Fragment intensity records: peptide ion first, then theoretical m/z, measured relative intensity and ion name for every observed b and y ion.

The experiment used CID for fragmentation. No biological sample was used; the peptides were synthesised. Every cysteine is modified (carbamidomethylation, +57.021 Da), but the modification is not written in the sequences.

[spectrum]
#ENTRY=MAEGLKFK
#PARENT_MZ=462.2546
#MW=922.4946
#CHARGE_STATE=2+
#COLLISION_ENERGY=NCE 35
#mz rel_int assignment
147.113 3 y1
203.085 36 b2
268.184 1 y4 2+
294.181 14 y2
315.668 1 b6 2+
332.127 16 b3
361.216 1 y6 2+
389.149 3 b4
389.202 3 b7 2+
422.276 13 y3
502.233 7 b5
535.360 8 y4
592.382 65 y5
630.328 4 b6
721.424 100 y6
777.396 12 b7
792.461 57 y7

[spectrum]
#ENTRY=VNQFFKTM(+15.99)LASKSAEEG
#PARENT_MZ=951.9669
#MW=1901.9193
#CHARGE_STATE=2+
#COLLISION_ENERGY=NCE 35
#mz rel_int assignment
334.124 2 y3
342.177 9 b3
405.162 2 y4
446.225 2 y9 2+
489.246 11 b4
492.194 6 y5
563.292 1 b9 2+
570.266 1 y11 2+
620.289 27 y6
634.314 3 y12 2+
636.314 18 b5
642.326 4 b11 2+
706.374 6 b12 2+
707.321 41 y7
749.890 29 b13 2+
764.409 18 b6
778.358 28 y8
781.382 9 y14 2+
785.408 23 b14 2+
845.411 24 y15 2+
849.930 79 b15 2+
865.457 19 b7
891.442 22 y9
902.433 18 y16 2+
914.451 100 b16 2+
1012.492 17 b8
1038.477 9 y10
1125.576 20 b9
1139.525 34 y11
1196.613 40 b10
1267.620 23 y12
1283.645 26 b11
1411.740 19 b12
1414.688 20 y13
1498.772 4 b13
1561.757 10 y14
1569.809 5 b14
1689.815 3 y15
1698.852 2 b15

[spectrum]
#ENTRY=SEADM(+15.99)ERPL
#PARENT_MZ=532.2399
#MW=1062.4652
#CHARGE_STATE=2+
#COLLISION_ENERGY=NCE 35
#mz rel_int assignment
217.082 43 b2
229.155 54 y2
288.119 12 b3
331.171 6 y5 2+
385.256 29 y3
388.684 3 y6 2+
403.146 9 b4
418.166 3 b7 2+
424.203 72 y7 2+
466.693 7 b8 2+
488.724 5 y8 2+
514.298 39 y4
550.181 6 b5
661.334 28 y5
679.224 8 b6
776.361 39 y6
835.325 79 b7
847.398 100 y7
932.378 1 b8
976.440 1 y8

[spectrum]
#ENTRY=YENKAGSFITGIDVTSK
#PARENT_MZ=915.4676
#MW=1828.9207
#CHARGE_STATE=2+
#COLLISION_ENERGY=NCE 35
#mz rel_int assignment
293.113 5 b2
335.193 12 y3
407.156 8 b3
434.261 22 y4
449.209 1 b8 2+
467.266 1 y9 2+
535.251 15 b4
549.288 24 y5
556.275 1 b10 2+
584.316 1 y11 2+
584.785 1 b11 2+
606.288 25 b5
612.827 1 y12 2+
641.327 1 b12 2+
662.372 5 y6
663.310 8 b6
698.841 2 b13 2+
712.393 9 y14 2+
719.393 30 y7
748.375 2 b14 2+
750.342 11 b7
769.415 74 y15 2+
798.899 2 b15 2+
820.441 55 y8
833.936 6 y16 2+
842.415 3 b16 2+
897.410 40 b8
933.525 30 y9
1010.494 23 b9
1080.594 27 y10
1111.542 15 b10
1167.626 22 y11
1168.563 15 b11
1224.647 100 y12
1281.647 20 b12
1295.684 86 y13
1396.674 24 b13
1423.779 3 y14
1495.743 11 b14
1537.822 3 y15
1596.790 6 b15
1666.865 1 y16
1683.822 2 b16

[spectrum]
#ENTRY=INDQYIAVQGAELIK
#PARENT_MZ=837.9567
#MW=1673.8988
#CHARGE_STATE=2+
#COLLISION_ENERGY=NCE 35
#mz rel_int assignment
260.197 2 y2
343.161 3 b3
373.281 5 y3
471.220 5 b4
502.324 12 y4
521.319 6 y10 2+
573.361 5 y5
602.850 1 y11 2+
630.382 45 y6
634.283 22 b5
666.880 2 y12 2+
724.393 2 y13 2+
747.367 28 b6
758.441 59 y7
781.415 2 y14 2+
818.404 14 b7
857.509 42 y8
917.473 25 b8
928.546 100 y9
1041.630 60 y10
1045.531 21 b9
1102.553 3 b10
1173.590 12 b11
1204.694 23 y11
1302.632 7 b12
1332.752 5 y12
1415.717 9 b13
1447.779 8 y13
1528.801 19 b14
1561.822 1 y14

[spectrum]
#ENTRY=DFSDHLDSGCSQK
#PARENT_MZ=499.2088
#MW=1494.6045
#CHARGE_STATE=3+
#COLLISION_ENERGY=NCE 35
#mz rel_int assignment
147.113 1 y1
181.605 1 y3 2+
261.621 1 y4 2+
263.103 11 b2
275.171 1 y2
290.131 1 y5 2+
301.614 1 b5 2+
333.647 2 y6 2+
350.135 1 b3
358.156 1 b6 2+
362.203 1 y3
391.161 1 y7 2+
415.669 1 b7 2+
447.703 1 y8 2+
459.185 1 b8 2+
465.162 1 b4
487.696 24 b9 2+
516.232 1 y9 2+
522.234 1 y4
567.711 1 b10 2+
573.746 5 y10 2+
579.255 1 y5
602.221 1 b5
611.227 1 b11 2+
617.262 100 y11 2+
666.288 4 y6
675.257 1 b12 2+
690.796 1 y12 2+
715.305 1 b6
781.315 1 y7
830.332 1 b7
894.399 1 y8
917.364 1 b8
974.385 1 b9
1031.458 1 y9
1134.416 1 b10

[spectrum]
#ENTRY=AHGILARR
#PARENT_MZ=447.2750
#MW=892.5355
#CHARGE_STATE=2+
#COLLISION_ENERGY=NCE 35
#mz rel_int assignment
175.119 76 y1
190.108 8 b4 2+
209.103 100 b2
258.174 1 y4 2+
266.125 38 b3
282.169 1 b6 2+
314.716 3 y5 2+
331.220 6 y2
343.227 40 y6 2+
360.219 4 b7 2+
379.209 20 b4
402.257 23 y3
411.756 67 y7 2+
492.293 18 b5
515.341 36 y4
563.330 12 b6
628.425 12 y5
685.447 75 y6
719.431 89 b7
822.506 1 y7

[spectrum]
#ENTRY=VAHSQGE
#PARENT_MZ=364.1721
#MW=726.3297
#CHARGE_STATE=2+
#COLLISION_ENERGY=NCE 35
#mz rel_int assignment
148.060 61 y1
171.113 7 b2
198.106 1 b4 2+
205.082 75 y2
262.135 1 b5 2+
279.119 1 y5 2+
290.646 5 b6 2+
308.172 23 b3
333.140 23 y3
395.204 8 b4
420.173 10 y4
523.262 96 b5
557.231 14 y5
580.284 100 b6
628.269 16 y6